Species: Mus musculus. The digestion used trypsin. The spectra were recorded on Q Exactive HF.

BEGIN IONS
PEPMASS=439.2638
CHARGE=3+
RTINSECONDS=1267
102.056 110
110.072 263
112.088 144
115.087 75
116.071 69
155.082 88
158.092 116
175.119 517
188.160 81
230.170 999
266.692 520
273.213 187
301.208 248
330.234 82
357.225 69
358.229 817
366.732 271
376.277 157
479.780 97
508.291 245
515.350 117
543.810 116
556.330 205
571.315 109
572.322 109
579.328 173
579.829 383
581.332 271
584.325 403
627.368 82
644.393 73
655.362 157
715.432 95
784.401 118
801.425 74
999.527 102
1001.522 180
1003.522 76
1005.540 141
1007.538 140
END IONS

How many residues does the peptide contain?
It has 8 residues.

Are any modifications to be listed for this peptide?
Yes, it is modified: a TMT 6/10/11-plex tag on the N-terminus and a TMT 6/10/11-plex tag on K7.

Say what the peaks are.
102.056 = imm E | 112.088 = imm R-17 | 155.082 = internal GP | 158.092 = y1-17 | 175.119 = y1 | 230.170 = tag ion | 266.692 = y2^2+ | 273.213 = a1 | 301.208 = b1 | 330.234 = a2 | 358.229 = b2 | 366.732 = y4^2+ | 479.780 = y6^2+ | 508.291 = y7^2+ | 515.350 = y2-17 | 556.330 = a4 | 584.325 = b4 | 627.368 = a5 | 644.393 = y3-17 | 655.362 = b5 | 715.432 = y4-17 | 784.401 = b6

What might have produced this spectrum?
(tmt)-AGPEAEK(tmt)R [almost certain]